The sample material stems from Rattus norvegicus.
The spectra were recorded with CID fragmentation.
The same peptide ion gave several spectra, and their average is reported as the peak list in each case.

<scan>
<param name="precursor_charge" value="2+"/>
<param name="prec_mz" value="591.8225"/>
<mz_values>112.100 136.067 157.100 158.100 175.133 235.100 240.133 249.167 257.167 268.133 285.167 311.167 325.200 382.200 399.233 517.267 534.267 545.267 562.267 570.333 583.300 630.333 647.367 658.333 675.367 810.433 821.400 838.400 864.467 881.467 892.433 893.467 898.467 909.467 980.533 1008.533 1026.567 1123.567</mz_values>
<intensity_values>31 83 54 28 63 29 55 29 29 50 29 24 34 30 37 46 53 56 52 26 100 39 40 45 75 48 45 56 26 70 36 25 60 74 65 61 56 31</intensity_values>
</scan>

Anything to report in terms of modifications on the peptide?
No modifications to list.

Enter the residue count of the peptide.
9 residues long.

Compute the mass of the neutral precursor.
1181.630 Da, the result of (m/z minus 1.00728) times 2.

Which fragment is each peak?
a2 257.167
b2-17 268.133
b2 285.167
b4-17 545.267
b4 562.267
precursor-17^2+ 583.300
a5 647.367
b5-17 658.333
b5 675.367
a6 810.433
b6-17 821.400
b6 838.400
y7-17 881.467
b7-17 892.433
y7 898.467
b7 909.467
a8 980.533
b8 1008.533
y8 1026.567

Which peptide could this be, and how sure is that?
RQNYLYAVR, 99%

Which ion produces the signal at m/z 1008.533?
mz=1008.533; ion=b8; description=the first 8 residues (RQNYLYAV), charge 1+